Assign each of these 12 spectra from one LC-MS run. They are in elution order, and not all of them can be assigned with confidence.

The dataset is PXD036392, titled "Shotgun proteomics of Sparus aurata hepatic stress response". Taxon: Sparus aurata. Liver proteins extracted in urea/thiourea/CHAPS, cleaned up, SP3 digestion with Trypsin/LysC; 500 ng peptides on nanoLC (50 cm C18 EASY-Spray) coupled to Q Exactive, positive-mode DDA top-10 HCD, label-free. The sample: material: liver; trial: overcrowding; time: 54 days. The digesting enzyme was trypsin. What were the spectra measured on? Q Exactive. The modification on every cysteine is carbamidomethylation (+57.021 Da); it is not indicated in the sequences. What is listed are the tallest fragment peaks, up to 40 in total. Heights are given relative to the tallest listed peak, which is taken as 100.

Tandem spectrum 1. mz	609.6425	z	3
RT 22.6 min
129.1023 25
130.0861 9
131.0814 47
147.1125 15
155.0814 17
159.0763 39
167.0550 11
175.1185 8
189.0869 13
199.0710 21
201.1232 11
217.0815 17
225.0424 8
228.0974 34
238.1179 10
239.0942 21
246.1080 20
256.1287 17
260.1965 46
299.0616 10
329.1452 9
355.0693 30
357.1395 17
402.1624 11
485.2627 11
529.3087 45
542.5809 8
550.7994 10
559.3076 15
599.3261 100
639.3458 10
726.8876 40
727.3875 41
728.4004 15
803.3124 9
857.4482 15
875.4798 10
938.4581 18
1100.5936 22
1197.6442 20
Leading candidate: SASEPGTPPQTSKPSDLK
Confidence: very strong, 99%
Other candidates: none in contention
Identified fragments:
129.1023 25 = y1-H2O
130.0861 9 = y1-NH3
131.0814 47 = a2
147.1125 15 = y1
155.0814 17 = internal PG
159.0763 39 = b2
167.0550 11 = n/a
175.1185 8 = n/a
189.0869 13 = internal TS
199.0710 21 = internal SE-H2O
201.1232 11 = n/a
217.0815 17 = internal SE
225.0424 8 = n/a
228.0974 34 = b3-H2O
238.1179 10 = internal PGT-H2O
239.0942 21 = n/a
246.1080 20 = b3
256.1287 17 = internal PGT
260.1965 46 = y2
299.0616 10 = n/a
329.1452 9 = n/a
355.0693 30 = n/a
357.1395 17 = b4-H2O
402.1624 11 = n/a
485.2627 11 = n/a
529.3087 45 = n/a
542.5809 8 = n/a
550.7994 10 = y10(2+)
559.3076 15 = y5
599.3261 100 = y11(2+)
639.3458 10 = internal PPQTSK
726.8876 40 = y14(2+)
727.3875 41 = y14(2+)+i
728.4004 15 = n/a
803.3124 9 = n/a
857.4482 15 = n/a
875.4798 10 = y8
938.4581 18 = n/a
1100.5936 22 = y10
1197.6442 20 = y11

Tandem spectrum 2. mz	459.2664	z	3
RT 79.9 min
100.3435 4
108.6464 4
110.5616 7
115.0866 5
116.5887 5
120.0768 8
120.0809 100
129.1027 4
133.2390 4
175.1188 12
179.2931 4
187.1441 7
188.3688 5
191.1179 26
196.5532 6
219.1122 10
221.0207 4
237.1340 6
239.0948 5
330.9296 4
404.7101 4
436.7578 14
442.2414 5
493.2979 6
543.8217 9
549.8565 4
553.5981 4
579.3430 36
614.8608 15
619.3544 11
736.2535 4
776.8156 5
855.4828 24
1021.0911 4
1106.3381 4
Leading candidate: FAATIPRPFTVR
Confidence: very strong, 99%
Other candidates: none in contention
Identified fragments:
100.3435 4 = n/a
108.6464 4 = n/a
110.5616 7 = n/a
115.0866 5 = n/a
116.5887 5 = n/a
120.0768 8 = n/a
120.0809 100 = Imm-F
129.1027 4 = n/a
133.2390 4 = n/a
175.1188 12 = y1
179.2931 4 = n/a
187.1441 7 = n/a
188.3688 5 = n/a
191.1179 26 = a2
196.5532 6 = n/a
219.1122 10 = b2
221.0207 4 = n/a
237.1340 6 = n/a
239.0948 5 = n/a
330.9296 4 = n/a
404.7101 4 = n/a
436.7578 14 = y7(2+)
442.2414 5 = n/a
493.2979 6 = y8(2+)
543.8217 9 = y9(2+)
549.8565 4 = n/a
553.5981 4 = n/a
579.3430 36 = y10(2+)
614.8608 15 = y11(2+)
619.3544 11 = y5
736.2535 4 = n/a
776.8156 5 = n/a
855.4828 24 = y7-NH3
1021.0911 4 = n/a
1106.3381 4 = n/a

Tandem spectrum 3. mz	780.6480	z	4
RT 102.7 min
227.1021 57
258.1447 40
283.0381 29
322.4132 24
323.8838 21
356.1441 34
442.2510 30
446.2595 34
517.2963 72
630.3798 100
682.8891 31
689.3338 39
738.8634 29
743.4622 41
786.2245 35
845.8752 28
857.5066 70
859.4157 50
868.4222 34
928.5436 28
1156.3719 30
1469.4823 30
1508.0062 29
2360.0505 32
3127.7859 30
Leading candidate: GAVDECKPANVHVVTGTPEETANILAGLEK
Confidence: strong, 90%
Other candidates: none in contention
Identified fragments:
227.1021 57 = internal PE
258.1447 40 = y2-H2O
283.0381 29 = n/a
322.4132 24 = n/a
323.8838 21 = n/a
356.1441 34 = internal PEE
442.2510 30 = n/a
446.2595 34 = y4
517.2963 72 = y5
630.3798 100 = y6
682.8891 31 = n/a
689.3338 39 = b13(2+)
738.8634 29 = b14(2+)
743.4622 41 = y7
786.2245 35 = n/a
845.8752 28 = n/a
857.5066 70 = y8
859.4157 50 = b17-H2O(2+)
868.4222 34 = b17(2+)
928.5436 28 = y9
1156.3719 30 = n/a
1469.4823 30 = n/a
1508.0062 29 = n/a
2360.0505 32 = n/a
3127.7859 30 = n/a

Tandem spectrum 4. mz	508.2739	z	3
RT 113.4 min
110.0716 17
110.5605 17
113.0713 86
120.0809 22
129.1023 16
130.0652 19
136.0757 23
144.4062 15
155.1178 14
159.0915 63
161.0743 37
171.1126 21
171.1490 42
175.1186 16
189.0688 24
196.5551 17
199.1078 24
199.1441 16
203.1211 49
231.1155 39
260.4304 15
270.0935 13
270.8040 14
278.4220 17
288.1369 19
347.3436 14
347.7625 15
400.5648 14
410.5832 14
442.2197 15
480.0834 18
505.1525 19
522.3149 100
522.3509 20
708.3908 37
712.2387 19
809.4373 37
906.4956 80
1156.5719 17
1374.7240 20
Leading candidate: GMVVMVPTWPLHR
Confidence: very strong, 99%
Other candidates: none in contention
Identified fragments:
110.0716 17 = Imm-H
110.5605 17 = n/a
113.0713 86 = n/a
120.0809 22 = n/a
129.1023 16 = n/a
130.0652 19 = n/a
136.0757 23 = n/a
144.4062 15 = n/a
155.1178 14 = n/a
159.0915 63 = Imm-W
161.0743 37 = a2
171.1126 21 = n/a
171.1490 42 = n/a
175.1186 16 = y1
189.0688 24 = b2
196.5551 17 = n/a
199.1078 24 = n/a
199.1441 16 = n/a
203.1211 49 = n/a
231.1155 39 = n/a
260.4304 15 = n/a
270.0935 13 = n/a
270.8040 14 = n/a
278.4220 17 = n/a
288.1369 19 = b3
347.3436 14 = n/a
347.7625 15 = n/a
400.5648 14 = n/a
410.5832 14 = n/a
442.2197 15 = n/a
480.0834 18 = n/a
505.1525 19 = n/a
522.3149 100 = y4
522.3509 20 = n/a
708.3908 37 = y5
712.2387 19 = n/a
809.4373 37 = y6
906.4956 80 = y7
1156.5719 17 = n/a
1374.7240 20 = n/a

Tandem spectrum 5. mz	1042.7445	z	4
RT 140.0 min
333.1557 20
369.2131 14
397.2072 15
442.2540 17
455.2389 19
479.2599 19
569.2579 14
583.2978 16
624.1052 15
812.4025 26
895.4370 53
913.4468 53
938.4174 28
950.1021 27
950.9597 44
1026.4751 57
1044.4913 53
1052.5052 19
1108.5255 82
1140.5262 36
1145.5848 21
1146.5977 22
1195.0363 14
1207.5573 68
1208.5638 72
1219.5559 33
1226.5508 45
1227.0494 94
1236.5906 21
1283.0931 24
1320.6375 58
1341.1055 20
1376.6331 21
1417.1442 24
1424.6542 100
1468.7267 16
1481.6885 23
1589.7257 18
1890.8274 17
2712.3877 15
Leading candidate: AFVHQSAATMYLPADIGDYTDFYSSRDHATNVGIMFR
Confidence: strong, 90%
Other candidates: none in contention
Identified fragments:
333.1557 20 = n/a
369.2131 14 = n/a
397.2072 15 = internal LPAD
442.2540 17 = n/a
455.2389 19 = b4
479.2599 19 = n/a
569.2579 14 = internal PADIGD
583.2978 16 = b5
624.1052 15 = n/a
812.4025 26 = b8
895.4370 53 = b9-H2O
913.4468 53 = b9
938.4174 28 = n/a
950.1021 27 = y25(3+)
950.9597 44 = y16(2+)
1026.4751 57 = b19(2+)
1044.4913 53 = b10
1052.5052 19 = n/a
1108.5255 82 = n/a
1140.5262 36 = y19(2+)
1145.5848 21 = y10
1146.5977 22 = y10+i
1195.0363 14 = n/a
1207.5573 68 = b11
1208.5638 72 = b11+i
1219.5559 33 = n/a
1226.5508 45 = y21(2+)
1227.0494 94 = y21(2+)+i
1236.5906 21 = n/a
1283.0931 24 = y22(2+)
1320.6375 58 = b12
1341.1055 20 = n/a
1376.6331 21 = n/a
1417.1442 24 = n/a
1424.6542 100 = y25(2+)
1468.7267 16 = n/a
1481.6885 23 = n/a
1589.7257 18 = n/a
1890.8274 17 = n/a
2712.3877 15 = n/a

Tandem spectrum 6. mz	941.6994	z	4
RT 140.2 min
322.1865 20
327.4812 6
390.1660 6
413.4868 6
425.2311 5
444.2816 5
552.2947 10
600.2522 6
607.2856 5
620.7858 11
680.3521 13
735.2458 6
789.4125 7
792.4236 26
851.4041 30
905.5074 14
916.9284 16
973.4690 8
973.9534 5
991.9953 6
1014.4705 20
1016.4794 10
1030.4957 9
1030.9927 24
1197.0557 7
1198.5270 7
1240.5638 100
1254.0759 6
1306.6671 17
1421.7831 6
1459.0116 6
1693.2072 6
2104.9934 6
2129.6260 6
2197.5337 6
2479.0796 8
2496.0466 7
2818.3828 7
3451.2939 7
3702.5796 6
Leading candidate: AHLMVQPLGFHTPECNLGGYTSLPEYPFAMETR
Confidence: strong, 90%
Other candidates: none in contention
Identified fragments:
322.1865 20 = b3
327.4812 6 = n/a
390.1660 6 = internal PEY
413.4868 6 = n/a
425.2311 5 = n/a
444.2816 5 = n/a
552.2947 10 = b5
600.2522 6 = n/a
607.2856 5 = y5
620.7858 11 = y10(2+)
680.3521 13 = b6
735.2458 6 = n/a
789.4125 7 = n/a
792.4236 26 = n/a
851.4041 30 = y7
905.5074 14 = n/a
916.9284 16 = b16(2+)
973.4690 8 = b17(2+)
973.9534 5 = n/a
991.9953 6 = n/a
1014.4705 20 = y8
1016.4794 10 = n/a
1030.4957 9 = b19(2+)
1030.9927 24 = n/a
1197.0557 7 = b22-H2O(2+)
1198.5270 7 = n/a
1240.5638 100 = y10
1254.0759 6 = n/a
1306.6671 17 = n/a
1421.7831 6 = n/a
1459.0116 6 = n/a
1693.2072 6 = n/a
2104.9934 6 = n/a
2129.6260 6 = n/a
2197.5337 6 = n/a
2479.0796 8 = n/a
2496.0466 7 = n/a
2818.3828 7 = n/a
3451.2939 7 = n/a
3702.5796 6 = n/a

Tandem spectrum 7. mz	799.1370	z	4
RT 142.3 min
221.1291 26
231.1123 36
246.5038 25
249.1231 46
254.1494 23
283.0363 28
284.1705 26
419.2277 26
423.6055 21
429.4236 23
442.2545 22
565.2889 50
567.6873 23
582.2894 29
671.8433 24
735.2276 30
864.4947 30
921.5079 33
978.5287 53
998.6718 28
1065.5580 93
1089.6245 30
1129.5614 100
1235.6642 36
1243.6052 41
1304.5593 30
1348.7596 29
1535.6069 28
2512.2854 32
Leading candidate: DVFTSSFHYYGIASYLVNPGSQSEFLHK
Confidence: weak, 60%
Other candidates: none in contention
Identified fragments:
221.1291 26 = n/a
231.1123 36 = n/a
246.5038 25 = n/a
249.1231 46 = n/a
254.1494 23 = n/a
283.0363 28 = n/a
284.1705 26 = y2
419.2277 26 = n/a
423.6055 21 = n/a
429.4236 23 = n/a
442.2545 22 = n/a
565.2889 50 = y10(2+)
567.6873 23 = n/a
582.2894 29 = n/a
671.8433 24 = y12(2+)
735.2276 30 = n/a
864.4947 30 = n/a
921.5079 33 = n/a
978.5287 53 = n/a
998.6718 28 = n/a
1065.5580 93 = n/a
1089.6245 30 = n/a
1129.5614 100 = y10
1235.6642 36 = n/a
1243.6052 41 = y11
1304.5593 30 = b11
1348.7596 29 = n/a
1535.6069 28 = n/a
2512.2854 32 = n/a

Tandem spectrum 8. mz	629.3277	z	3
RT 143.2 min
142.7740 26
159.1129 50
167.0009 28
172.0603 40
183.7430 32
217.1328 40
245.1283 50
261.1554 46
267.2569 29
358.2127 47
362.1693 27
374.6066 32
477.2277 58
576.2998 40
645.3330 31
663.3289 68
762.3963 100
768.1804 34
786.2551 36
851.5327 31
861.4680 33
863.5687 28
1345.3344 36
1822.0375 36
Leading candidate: FSFPFLASQVVSVSENK
Confidence: strong, 90%
Other candidates: none in contention
Identified fragments:
142.7740 26 = n/a
159.1129 50 = n/a
167.0009 28 = n/a
172.0603 40 = n/a
183.7430 32 = n/a
217.1328 40 = n/a
245.1283 50 = n/a
261.1554 46 = y2
267.2569 29 = n/a
358.2127 47 = internal PFL
362.1693 27 = n/a
374.6066 32 = n/a
477.2277 58 = y4
576.2998 40 = y5
645.3330 31 = n/a
663.3289 68 = y6
762.3963 100 = y7
768.1804 34 = n/a
786.2551 36 = n/a
851.5327 31 = n/a
861.4680 33 = y8
863.5687 28 = n/a
1345.3344 36 = n/a
1822.0375 36 = n/a

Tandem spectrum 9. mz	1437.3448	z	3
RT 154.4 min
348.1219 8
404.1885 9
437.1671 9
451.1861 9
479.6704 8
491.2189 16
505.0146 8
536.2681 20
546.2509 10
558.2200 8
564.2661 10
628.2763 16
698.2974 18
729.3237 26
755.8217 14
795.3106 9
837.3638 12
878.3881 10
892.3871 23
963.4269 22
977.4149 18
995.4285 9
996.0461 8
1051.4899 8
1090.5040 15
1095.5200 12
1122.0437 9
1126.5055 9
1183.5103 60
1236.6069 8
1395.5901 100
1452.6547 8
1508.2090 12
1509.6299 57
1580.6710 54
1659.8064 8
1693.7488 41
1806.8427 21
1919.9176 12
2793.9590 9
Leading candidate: IATDYGTDASLTSLLNTMDIYMLLLANPDGYAYTHSNDR
Confidence: strong, 90%
Other candidates: none in contention
Identified fragments:
348.1219 8 = internal TMD
404.1885 9 = y3
437.1671 9 = internal TDYG
451.1861 9 = n/a
479.6704 8 = n/a
491.2189 16 = y4
505.0146 8 = n/a
536.2681 20 = a5
546.2509 10 = b5-H2O
558.2200 8 = n/a
564.2661 10 = b5
628.2763 16 = y5
698.2974 18 = y12(2+)
729.3237 26 = y6
755.8217 14 = n/a
795.3106 9 = n/a
837.3638 12 = b8
878.3881 10 = n/a
892.3871 23 = y7
963.4269 22 = y8
977.4149 18 = b10-H2O
995.4285 9 = b10
996.0461 8 = n/a
1051.4899 8 = n/a
1090.5040 15 = b11-H2O
1095.5200 12 = n/a
1122.0437 9 = n/a
1126.5055 9 = n/a
1183.5103 60 = y10
1236.6069 8 = n/a
1395.5901 100 = y12
1452.6547 8 = n/a
1508.2090 12 = n/a
1509.6299 57 = y13
1580.6710 54 = y14
1659.8064 8 = n/a
1693.7488 41 = y15
1806.8427 21 = y16
1919.9176 12 = y17
2793.9590 9 = n/a

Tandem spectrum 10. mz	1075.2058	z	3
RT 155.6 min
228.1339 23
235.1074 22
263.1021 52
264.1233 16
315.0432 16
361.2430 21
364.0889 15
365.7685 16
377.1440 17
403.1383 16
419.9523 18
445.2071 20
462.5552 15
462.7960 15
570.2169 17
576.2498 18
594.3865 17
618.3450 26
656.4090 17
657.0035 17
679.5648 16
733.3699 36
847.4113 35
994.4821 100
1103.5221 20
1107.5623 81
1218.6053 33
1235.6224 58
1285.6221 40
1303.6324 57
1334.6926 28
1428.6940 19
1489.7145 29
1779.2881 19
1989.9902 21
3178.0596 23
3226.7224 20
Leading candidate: DFLSMISTAHSLWAESLVQLFNDEQTIK
Confidence: strong, 90%
Other candidates: none in contention
Identified fragments:
228.1339 23 = internal VQ
235.1074 22 = a2
263.1021 52 = b2
264.1233 16 = n/a
315.0432 16 = n/a
361.2430 21 = y3
364.0889 15 = n/a
365.7685 16 = n/a
377.1440 17 = internal FND
403.1383 16 = n/a
419.9523 18 = n/a
445.2071 20 = b4-H2O
462.5552 15 = n/a
462.7960 15 = n/a
570.2169 17 = n/a
576.2498 18 = b5-H2O
594.3865 17 = n/a
618.3450 26 = y5
656.4090 17 = n/a
657.0035 17 = n/a
679.5648 16 = n/a
733.3699 36 = y6
847.4113 35 = y7
994.4821 100 = y8
1103.5221 20 = b10
1107.5623 81 = y9
1218.6053 33 = y10-NH3
1235.6224 58 = y10
1285.6221 40 = b12-H2O
1303.6324 57 = b12
1334.6926 28 = y11
1428.6940 19 = n/a
1489.7145 29 = b13
1779.2881 19 = n/a
1989.9902 21 = n/a
3178.0596 23 = n/a
3226.7224 20 = n/a

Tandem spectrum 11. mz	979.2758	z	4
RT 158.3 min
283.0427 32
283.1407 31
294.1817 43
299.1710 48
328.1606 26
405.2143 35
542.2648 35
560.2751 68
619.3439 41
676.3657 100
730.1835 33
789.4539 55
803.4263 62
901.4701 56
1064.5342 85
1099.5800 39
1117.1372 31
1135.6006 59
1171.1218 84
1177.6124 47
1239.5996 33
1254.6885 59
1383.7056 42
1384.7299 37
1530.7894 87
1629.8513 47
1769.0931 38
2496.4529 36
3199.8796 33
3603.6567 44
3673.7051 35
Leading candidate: MLTDVIVEYLLGQVAAGAQALQVFESHAGILGPVEFK
Confidence: strong, 90%
Other candidates: none in contention
Identified fragments:
283.0427 32 = n/a
283.1407 31 = n/a
294.1817 43 = y2
299.1710 48 = internal LGQ
328.1606 26 = internal AGAQ
405.2143 35 = y3-H2O
542.2648 35 = b5-H2O
560.2751 68 = b5
619.3439 41 = y5
676.3657 100 = y6
730.1835 33 = n/a
789.4539 55 = y7
803.4263 62 = n/a
901.4701 56 = b8
1064.5342 85 = b9
1099.5800 39 = y21(2+)
1117.1372 31 = n/a
1135.6006 59 = n/a
1171.1218 84 = n/a
1177.6124 47 = b10
1239.5996 33 = n/a
1254.6885 59 = y12
1383.7056 42 = y13
1384.7299 37 = n/a
1530.7894 87 = y14
1629.8513 47 = y15
1769.0931 38 = n/a
2496.4529 36 = n/a
3199.8796 33 = n/a
3603.6567 44 = n/a
3673.7051 35 = n/a

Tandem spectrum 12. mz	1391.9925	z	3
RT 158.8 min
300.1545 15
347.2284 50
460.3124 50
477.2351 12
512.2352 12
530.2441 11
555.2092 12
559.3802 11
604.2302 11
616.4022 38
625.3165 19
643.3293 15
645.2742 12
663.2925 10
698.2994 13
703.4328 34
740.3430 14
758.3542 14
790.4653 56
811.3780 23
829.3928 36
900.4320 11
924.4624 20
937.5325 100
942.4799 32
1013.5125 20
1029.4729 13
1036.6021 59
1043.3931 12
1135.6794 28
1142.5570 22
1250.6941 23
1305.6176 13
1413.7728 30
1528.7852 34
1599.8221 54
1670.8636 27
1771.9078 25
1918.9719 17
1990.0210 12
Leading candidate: LADETLDALAEYFEDLMDEAFTAADYDVVFSSGVLTVK
Confidence: very strong, 99%
Other candidates: none in contention
Identified fragments:
300.1545 15 = b3
347.2284 50 = y3
460.3124 50 = y4
477.2351 12 = internal LAEY
512.2352 12 = b5-H2O
530.2441 11 = b5
555.2092 12 = internal YFED
559.3802 11 = y5
604.2302 11 = n/a
616.4022 38 = y6
625.3165 19 = b6-H2O
643.3293 15 = b6
645.2742 12 = n/a
663.2925 10 = n/a
698.2994 13 = n/a
703.4328 34 = y7
740.3430 14 = b7-H2O
758.3542 14 = b7
790.4653 56 = y8
811.3780 23 = b8-H2O
829.3928 36 = b8
900.4320 11 = n/a
924.4624 20 = b9-H2O
937.5325 100 = y9
942.4799 32 = b9
1013.5125 20 = b10
1029.4729 13 = n/a
1036.6021 59 = y10
1043.3931 12 = n/a
1135.6794 28 = y11
1142.5570 22 = b11
1250.6941 23 = y12
1305.6176 13 = b12
1413.7728 30 = n/a
1528.7852 34 = y14
1599.8221 54 = y15
1670.8636 27 = y16
1771.9078 25 = y17
1918.9719 17 = y18
1990.0210 12 = y19